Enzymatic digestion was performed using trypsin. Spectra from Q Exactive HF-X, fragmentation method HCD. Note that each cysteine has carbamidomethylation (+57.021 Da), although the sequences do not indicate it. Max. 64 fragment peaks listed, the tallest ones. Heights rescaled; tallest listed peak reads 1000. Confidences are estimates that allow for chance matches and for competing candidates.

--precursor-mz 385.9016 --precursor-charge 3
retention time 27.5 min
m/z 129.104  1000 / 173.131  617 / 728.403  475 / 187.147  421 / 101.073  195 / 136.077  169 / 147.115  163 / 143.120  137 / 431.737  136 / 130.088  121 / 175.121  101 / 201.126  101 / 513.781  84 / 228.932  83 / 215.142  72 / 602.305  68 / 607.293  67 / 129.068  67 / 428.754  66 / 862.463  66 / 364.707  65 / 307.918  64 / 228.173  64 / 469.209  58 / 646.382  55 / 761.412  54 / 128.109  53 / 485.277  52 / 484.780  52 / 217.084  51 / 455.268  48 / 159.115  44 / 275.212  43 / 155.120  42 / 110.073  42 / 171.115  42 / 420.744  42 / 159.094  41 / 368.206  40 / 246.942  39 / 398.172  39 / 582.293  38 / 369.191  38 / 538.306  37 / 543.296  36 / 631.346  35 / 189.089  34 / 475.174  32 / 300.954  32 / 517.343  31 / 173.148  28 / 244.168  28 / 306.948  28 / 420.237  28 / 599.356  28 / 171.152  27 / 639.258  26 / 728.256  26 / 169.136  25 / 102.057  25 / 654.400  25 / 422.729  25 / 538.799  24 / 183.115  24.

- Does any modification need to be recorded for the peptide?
  No modification to report.

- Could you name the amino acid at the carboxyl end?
  That is lysine (K).

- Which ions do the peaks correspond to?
  y1 at 147.115 | y6 at 631.346 | y7 at 728.403 | y7^2 at 364.707 | y8^2 at 428.754 | b2 at 201.126 | y1-H2O at 129.104 | y1-NH3 at 130.088 | y8-NH3^2 at 420.237 | b2-H2O at 183.115 | a2 at 173.131 | internal PAND at 398.172 | internal PANDA at 469.209 | internal PANDAI at 582.293

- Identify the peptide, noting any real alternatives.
  TVVKPANDAIK
Confidence: confident, 99%

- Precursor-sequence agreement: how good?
  The error is +14.7 ppm, given a calculated m/z of 385.8959.

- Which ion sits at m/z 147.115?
  The peak at m/z 147.115 is assigned to y1, which represents the last residue (K), charge 1+.